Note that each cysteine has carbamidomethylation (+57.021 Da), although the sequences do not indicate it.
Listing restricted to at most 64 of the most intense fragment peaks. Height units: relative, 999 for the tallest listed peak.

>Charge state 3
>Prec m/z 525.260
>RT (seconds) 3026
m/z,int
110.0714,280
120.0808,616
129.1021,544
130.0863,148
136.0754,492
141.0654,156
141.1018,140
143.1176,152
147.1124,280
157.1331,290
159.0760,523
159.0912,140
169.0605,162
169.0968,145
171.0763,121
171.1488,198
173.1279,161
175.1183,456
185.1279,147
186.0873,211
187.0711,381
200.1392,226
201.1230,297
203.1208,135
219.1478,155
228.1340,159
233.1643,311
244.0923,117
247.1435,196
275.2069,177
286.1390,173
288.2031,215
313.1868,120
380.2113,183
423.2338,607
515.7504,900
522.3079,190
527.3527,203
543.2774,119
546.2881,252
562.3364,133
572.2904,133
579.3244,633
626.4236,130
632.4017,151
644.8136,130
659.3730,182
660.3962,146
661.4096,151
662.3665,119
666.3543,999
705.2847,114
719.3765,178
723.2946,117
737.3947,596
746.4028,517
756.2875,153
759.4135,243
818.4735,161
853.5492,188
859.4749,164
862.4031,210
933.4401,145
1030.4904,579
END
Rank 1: ANSTEYGLASGVFTR selected as M+1
P(correct): 90%
Calculated mass: 1571.7580 Da
Cleavages seen: 8 of 14
Source protein: Mitochondrial 10-formyltetrahydrofolate dehydrogenase (ALDH1L2, Q3SY69)
Order not shown by the fragments: A1-N2, S3-G7, F13-T14
Ion assignments:
175.1183 → y1
423.2338 → y3
522.3079 → y4
579.3244 → y5
666.3543 → y6
737.3947 → y7
186.0873 → b2
723.2946 → b7
719.3765 → y7-H2O
169.0605 → b2-NH3
705.2847 → b7-H2O
120.0808 → imm F
136.0754 → imm Y

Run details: Species sampled: Homo sapiens. Protease for the digest: trypsin. Fragmentation = HCD.